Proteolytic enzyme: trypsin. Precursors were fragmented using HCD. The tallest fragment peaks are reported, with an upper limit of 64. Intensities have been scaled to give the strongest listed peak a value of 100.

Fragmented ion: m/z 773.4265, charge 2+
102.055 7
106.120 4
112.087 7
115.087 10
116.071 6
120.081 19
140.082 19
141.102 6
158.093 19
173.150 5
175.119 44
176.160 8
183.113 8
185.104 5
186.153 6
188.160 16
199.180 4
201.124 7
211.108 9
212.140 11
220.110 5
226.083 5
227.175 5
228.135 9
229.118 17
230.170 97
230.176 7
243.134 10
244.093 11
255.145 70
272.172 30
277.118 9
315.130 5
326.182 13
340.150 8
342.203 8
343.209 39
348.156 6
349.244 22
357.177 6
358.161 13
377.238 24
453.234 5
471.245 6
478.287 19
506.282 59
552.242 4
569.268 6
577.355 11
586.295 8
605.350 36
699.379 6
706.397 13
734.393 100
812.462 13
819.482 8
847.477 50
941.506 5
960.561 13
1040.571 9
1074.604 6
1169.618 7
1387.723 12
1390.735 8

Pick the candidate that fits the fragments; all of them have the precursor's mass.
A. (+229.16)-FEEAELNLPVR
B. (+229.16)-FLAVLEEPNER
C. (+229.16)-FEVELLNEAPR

Selected: C, (+229.16)-FEVELLNEAPR.

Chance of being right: 99%
Fragment ions: [(734.393, "b4"), (230.170, "cleaved tag"), (255.145, "y2-17"), (506.282, "b2"), (847.477, "b5"), (175.119, "y1"), (343.209, "y3"), (605.350, "b3"), (272.172, "y2"), (377.238, "b1"), (349.244, "a1"), (120.081, "imm(F)"), (478.287, "a2"), (158.093, "y1-17"), (229.118, "internal EV"), (706.397, "a4"), (960.561, "b6"), (358.161, "internal EVE"), (326.182, "y3-17"), (812.462, "y7"), (577.355, "a3"), (244.093, "internal NE"), (243.134, "internal EL"), (1040.571, "y9"), (228.135, "internal LN"), (211.108, "internal EV-18"), (340.150, "internal EVE-18"), (342.203, "internal VEL"), (819.482, "a5"), (586.295, "y5"), (112.087, "imm(R-17)"), (1169.618, "y10"), (102.055, "imm(E)"), (201.124, "internal EV-28"), (569.268, "y5-17"), (699.379, "y6"), (471.245, "internal EVEL"), (1074.604, "b7"), (357.177, "internal LNE"), (941.506, "y8"), (315.130, "internal NEA"), (226.083, "internal NE-18"), (227.175, "internal LL"), (199.180, "internal LL-28")]